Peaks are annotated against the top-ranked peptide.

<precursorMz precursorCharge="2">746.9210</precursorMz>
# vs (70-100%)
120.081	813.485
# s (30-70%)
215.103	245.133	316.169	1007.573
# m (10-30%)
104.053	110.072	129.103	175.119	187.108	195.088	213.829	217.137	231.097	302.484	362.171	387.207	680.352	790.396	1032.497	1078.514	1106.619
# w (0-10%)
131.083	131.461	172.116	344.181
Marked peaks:
104.053: M immonium
110.072: H immonium
175.119: y1
195.088: int. GH
217.137: a2
231.097: int. TE
245.133: b2
316.169: b3
344.181: int. TEL
387.207: b4
680.352: b7
813.485: y7
1007.573: y9
1106.619: y10
Leading candidate: MLAAVGHPVTELVR, 90%
Mods: none; Formula: C66H113N19O18S; Precursor error: +2.9 ppm; Backbone bonds with an ion: 6 of 13

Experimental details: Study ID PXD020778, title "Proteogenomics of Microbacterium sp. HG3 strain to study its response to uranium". Organism of origin: Microbacterium sp. Conditions of this sample: strain: HG3. Digestion of the proteins employed trypsin. The data come from Q Exactive HF.